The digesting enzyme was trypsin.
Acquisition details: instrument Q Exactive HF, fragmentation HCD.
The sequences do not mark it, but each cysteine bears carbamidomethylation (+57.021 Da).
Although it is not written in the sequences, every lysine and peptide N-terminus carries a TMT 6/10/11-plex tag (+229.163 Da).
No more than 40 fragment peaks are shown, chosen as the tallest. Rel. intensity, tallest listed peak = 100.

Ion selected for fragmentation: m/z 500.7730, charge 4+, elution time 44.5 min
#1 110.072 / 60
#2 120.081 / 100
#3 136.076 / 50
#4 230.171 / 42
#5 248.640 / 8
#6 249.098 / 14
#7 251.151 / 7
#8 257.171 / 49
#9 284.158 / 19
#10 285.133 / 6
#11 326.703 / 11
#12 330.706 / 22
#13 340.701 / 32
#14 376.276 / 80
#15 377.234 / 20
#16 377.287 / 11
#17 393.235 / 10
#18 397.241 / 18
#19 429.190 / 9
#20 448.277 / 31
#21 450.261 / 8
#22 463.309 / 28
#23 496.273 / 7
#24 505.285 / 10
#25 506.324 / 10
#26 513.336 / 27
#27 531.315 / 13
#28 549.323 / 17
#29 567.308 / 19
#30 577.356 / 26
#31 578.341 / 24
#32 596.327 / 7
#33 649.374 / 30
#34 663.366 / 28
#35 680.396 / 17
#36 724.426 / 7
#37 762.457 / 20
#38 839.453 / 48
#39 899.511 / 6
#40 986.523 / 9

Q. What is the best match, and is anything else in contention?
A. FATNFYQHLADSK, 99%

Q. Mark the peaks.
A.
- Imm-H, 110.07
- Imm-F, 120.08
- Imm-Y, 136.08
- tag ion, 230.17
- int HL, 251.15
- y1, 376.28
- int YQH, 429.19
- b2, 448.28
- y6^2, 450.26
- y2, 463.31
- precursor-H2O^4, 496.27
- y7-H2O^2, 505.29
- b3-H2O, 531.32
- b3, 549.32
- y3, 578.34
- y4, 649.37
- b4, 663.37
- y5, 762.46
- y6, 899.51
Likely also present: YIAFDFHK, 3+, precursor 500.29. Ions: y2 513.34, b3 577.36, b4 724.43, b5 839.45, b6 986.52